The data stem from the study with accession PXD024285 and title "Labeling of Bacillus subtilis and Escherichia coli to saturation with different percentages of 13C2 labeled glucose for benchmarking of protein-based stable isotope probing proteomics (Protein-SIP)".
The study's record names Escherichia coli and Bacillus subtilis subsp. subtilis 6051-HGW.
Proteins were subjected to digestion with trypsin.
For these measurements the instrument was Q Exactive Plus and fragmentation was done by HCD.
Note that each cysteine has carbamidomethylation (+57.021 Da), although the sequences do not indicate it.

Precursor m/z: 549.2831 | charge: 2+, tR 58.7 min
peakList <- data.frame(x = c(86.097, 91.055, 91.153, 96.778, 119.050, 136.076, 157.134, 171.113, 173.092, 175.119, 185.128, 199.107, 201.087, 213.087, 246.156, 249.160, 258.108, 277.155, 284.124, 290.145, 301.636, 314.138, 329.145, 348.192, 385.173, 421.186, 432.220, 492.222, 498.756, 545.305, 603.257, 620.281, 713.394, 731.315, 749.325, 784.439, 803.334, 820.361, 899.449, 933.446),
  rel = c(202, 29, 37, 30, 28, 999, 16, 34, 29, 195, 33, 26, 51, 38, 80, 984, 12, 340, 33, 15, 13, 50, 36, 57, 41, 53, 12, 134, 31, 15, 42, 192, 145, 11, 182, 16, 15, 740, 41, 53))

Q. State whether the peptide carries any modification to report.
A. None to report.

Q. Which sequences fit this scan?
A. TPDAPALADAR
How sure: 99%
Also possible: n/a

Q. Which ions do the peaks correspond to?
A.
86.097: immonium L/I
175.119: y1
713.394: y7
246.156: y2
348.192: y7-H2O++
314.138: b3
899.449: y9
385.173: b4
171.113: a2
498.756: y10++
199.107: b2
784.439: y8
545.305: y5
432.220: y4
Probably co-isolated: YLAEQAMDR (2+), giving b2 277.155, y2 290.145, y3 421.186, y4 492.222, y5 620.281, y6 749.325, y7 820.361, y8 933.446